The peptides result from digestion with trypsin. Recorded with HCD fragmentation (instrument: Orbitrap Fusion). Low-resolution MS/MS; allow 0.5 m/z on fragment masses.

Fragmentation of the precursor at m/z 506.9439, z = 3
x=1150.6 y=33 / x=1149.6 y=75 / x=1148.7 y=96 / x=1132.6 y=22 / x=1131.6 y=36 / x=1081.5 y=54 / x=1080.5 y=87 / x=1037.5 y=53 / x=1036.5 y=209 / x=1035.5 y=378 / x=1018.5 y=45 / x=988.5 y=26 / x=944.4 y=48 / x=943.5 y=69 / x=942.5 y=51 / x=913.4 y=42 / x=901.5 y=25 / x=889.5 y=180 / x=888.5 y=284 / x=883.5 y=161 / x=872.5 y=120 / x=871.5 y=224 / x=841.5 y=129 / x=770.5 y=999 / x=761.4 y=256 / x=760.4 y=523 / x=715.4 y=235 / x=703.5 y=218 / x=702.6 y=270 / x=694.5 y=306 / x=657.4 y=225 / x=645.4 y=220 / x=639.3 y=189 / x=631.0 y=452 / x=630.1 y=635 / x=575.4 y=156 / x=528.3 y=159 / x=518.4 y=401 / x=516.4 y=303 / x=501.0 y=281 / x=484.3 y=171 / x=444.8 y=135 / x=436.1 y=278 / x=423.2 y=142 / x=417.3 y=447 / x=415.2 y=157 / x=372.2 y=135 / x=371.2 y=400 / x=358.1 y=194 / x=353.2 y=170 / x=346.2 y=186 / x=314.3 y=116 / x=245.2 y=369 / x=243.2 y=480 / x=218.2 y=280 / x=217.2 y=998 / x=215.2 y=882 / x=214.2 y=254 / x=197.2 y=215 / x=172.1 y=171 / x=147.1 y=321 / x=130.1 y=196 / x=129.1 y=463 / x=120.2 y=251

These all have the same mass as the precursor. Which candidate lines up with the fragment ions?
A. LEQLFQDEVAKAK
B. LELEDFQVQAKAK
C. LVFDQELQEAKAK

The answer is A.

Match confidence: near certain, 99%
Ions assigned:
m/z 147.1: y1
m/z 218.2: y2
m/z 346.2: y3
m/z 417.3: y4
m/z 516.4: y5
m/z 645.4: y6
m/z 760.4: y7
m/z 888.5: y8
m/z 444.8: y8++
m/z 1035.5: y9
m/z 518.4: y9++
m/z 1148.7: y10
m/z 639.3: y11++
m/z 243.2: b2
m/z 371.2: b3
m/z 484.3: b4
m/z 129.1: y1-H2O
m/z 314.3: y6-H2O++
m/z 871.5: y8-NH3
m/z 1018.5: y9-NH3
m/z 1131.6: y10-NH3
m/z 694.5: y12-H2O++
m/z 353.2: b3-H2O
m/z 215.2: a2
m/z 501.0: parent-H2O+++
m/z 120.2: immonium F
m/z 372.2: b3 iso1
m/z 761.4: y7 iso1
m/z 872.5: y8-NH3 iso1
m/z 889.5: y8 iso1
m/z 1036.5: y9 iso1
m/z 1132.6: y10-NH3 iso1
m/z 1149.6: y10 iso1